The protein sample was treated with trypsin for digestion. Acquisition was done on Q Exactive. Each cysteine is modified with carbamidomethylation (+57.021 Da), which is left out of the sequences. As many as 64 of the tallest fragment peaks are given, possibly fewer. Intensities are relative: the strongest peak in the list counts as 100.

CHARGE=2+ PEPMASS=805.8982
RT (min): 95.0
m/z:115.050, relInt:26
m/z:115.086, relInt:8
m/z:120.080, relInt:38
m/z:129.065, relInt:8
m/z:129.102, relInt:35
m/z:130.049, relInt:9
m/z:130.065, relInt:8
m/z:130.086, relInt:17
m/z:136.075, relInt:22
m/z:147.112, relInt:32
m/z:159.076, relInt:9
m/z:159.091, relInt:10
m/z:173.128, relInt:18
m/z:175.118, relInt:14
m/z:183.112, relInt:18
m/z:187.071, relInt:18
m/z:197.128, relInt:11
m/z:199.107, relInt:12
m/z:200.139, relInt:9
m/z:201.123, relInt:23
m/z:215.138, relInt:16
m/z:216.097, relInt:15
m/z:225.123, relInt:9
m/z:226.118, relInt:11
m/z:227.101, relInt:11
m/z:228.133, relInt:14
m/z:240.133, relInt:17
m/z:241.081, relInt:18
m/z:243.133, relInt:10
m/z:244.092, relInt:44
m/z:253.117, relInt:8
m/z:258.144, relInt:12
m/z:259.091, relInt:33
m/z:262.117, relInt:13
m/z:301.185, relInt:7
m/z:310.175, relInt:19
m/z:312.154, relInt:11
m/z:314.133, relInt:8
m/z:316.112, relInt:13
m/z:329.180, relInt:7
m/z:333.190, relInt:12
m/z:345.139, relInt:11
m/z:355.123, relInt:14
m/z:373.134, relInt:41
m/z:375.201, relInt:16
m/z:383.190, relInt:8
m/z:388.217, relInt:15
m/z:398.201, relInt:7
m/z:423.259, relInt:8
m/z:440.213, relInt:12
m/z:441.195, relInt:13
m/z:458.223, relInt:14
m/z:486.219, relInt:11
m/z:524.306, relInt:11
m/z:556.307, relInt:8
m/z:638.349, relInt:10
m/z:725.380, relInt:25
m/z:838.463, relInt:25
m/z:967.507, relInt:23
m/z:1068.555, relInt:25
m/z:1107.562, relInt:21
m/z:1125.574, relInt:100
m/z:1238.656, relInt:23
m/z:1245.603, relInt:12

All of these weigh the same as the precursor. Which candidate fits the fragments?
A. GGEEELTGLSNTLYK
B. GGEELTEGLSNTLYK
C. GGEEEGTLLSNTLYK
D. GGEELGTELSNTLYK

Answer: D
Matched b and y ions stand at 11 for A, 13 for B, 11 for C and 15 for D.

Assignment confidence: 99%
Interpreted peaks: 147.112 y1 +K, 310.175 y2 +Y, 423.259 y3 +L, 524.306 y4 +T, 638.349 y5 +N, 725.380 y6 +S, 838.463 y7 +L, 967.507 y8 +E, 1068.555 y9 +T, 1125.574 y10 +G, 1238.656 y11 +L, 115.050 b2 +GG, 244.092 b3 +E, 373.134 b4 +E, 486.219 b5 +L, 129.102 y1-H2O, 130.086 y1-NH3, 1107.562 y10-H2O, 355.123 b4-H2O, 216.097 a3, 345.139 a4, 458.223 a5, 159.076 int(GT), 173.128 int(LS-CO), 183.112 int(LS-H2O), 187.071 int(GE), 197.128 int(TL-H2O), 201.123 int(LS), 215.138 int(TL), 225.123 int(EL-H2O), 241.081 int(EE-H2O), 243.133 int(EL), 259.091 int(EE), 316.112 int(GEE), 329.180 int(NTL), 136.075 immonium Y